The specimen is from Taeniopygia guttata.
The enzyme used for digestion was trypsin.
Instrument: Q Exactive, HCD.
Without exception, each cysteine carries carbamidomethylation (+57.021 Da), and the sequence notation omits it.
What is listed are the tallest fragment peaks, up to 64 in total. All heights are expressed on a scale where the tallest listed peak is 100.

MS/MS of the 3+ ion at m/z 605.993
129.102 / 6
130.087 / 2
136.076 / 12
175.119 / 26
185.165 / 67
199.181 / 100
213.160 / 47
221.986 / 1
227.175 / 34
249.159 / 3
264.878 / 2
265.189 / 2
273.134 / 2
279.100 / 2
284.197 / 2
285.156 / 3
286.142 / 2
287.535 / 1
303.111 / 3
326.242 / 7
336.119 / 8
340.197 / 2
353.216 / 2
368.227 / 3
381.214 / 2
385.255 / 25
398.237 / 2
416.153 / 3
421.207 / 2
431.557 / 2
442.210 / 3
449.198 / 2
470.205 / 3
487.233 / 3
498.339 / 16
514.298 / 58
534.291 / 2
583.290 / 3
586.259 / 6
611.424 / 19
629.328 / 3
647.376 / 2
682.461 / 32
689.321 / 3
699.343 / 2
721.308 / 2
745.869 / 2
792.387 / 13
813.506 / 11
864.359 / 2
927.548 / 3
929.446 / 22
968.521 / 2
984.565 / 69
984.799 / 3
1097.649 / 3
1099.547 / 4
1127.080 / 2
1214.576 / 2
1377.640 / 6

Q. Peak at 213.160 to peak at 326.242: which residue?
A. The gap equals 113.082 and corresponds to leucine or isoleucine (L/I), which has a residue mass of 113.084.

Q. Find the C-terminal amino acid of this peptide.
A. Arginine (R).

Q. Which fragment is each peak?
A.
175.119	y1
514.298	y4
629.328	y5
792.387	y6
929.446	y7
1099.547	y9
1214.576	y10
1377.640	y11
689.321	y11(2+)
745.869	y12(2+)
213.160	b2
326.242	b3
185.165	a2
286.142	int. DGI
336.119	int. YDG
416.153	int. HYD
136.076	immonium Y

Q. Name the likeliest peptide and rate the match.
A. VLLIYDGIHYDPLER [99%]
Probable co-eluting peptide: LIGNMALLPIR, 2+, precursor 605.87. Ions: b2 227.175, b3 284.197, y3 385.255, b4 398.237, y4 498.339, y5 611.424, y6 682.461, y7 813.506, y8 927.548, y9 984.565, y10 1097.649